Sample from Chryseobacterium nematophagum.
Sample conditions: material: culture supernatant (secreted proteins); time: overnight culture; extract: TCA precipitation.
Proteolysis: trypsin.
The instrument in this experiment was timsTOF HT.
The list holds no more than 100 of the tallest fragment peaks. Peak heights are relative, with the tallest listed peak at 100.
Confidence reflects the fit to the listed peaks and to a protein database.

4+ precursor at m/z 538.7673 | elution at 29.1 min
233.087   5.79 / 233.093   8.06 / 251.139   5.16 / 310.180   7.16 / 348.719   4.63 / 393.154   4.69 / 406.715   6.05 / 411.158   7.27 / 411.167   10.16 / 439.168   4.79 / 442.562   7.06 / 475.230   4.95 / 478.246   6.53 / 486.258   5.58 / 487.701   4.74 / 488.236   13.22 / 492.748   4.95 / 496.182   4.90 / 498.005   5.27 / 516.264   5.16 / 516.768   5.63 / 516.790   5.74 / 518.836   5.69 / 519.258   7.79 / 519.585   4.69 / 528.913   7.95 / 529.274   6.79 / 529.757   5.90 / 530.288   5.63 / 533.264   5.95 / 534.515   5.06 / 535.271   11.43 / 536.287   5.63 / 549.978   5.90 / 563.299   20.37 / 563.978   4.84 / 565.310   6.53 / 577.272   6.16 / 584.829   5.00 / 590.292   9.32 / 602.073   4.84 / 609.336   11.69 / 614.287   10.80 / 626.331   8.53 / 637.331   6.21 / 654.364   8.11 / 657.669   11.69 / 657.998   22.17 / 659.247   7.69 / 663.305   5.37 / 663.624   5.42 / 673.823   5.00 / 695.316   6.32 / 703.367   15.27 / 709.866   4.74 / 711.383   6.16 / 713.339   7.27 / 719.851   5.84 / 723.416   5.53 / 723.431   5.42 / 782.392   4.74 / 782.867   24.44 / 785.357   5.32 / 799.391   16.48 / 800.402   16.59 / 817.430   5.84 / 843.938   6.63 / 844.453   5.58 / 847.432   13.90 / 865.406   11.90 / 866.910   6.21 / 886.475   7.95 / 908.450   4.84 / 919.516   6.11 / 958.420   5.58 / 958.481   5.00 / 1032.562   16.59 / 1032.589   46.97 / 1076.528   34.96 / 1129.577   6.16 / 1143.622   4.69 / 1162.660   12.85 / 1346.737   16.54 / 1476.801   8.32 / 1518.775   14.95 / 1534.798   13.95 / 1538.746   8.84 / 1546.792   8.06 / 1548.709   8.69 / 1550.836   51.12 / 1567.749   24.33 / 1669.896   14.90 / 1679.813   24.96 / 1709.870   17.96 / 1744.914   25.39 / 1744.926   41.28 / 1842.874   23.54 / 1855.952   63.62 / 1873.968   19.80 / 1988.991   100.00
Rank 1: YDEGHGFGKEPNRIELYK, probability 0.99
Explained intensity: 43%
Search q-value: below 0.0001
Observed mass: 2151.040 Da
Residues the ladder does not order: G8-E10, P11-E15, Y17-K18
Assignments: y2 at 310.180, y8 at 1032.589, y8++ at 516.790, y11 at 1346.737, y13 at 1550.836, y14++ at 844.453, y14+++ at 563.299, y15 at 1744.914, y16 at 1873.968, y17 at 1988.991, y17++++ at 498.005, b6 at 659.247, b15++ at 865.406, b15+++ at 577.272, b16 at 1842.874, y4-NH3 at 535.271, y9-H2O at 1143.622, y12-NH3 at 1476.801, y14-H2O at 1669.896, y16-H2O at 1855.952, b9-NH3++ at 487.701, parent-NH3++++ at 534.515, parent++ at 1076.528, internal-PNRIEL at 723.416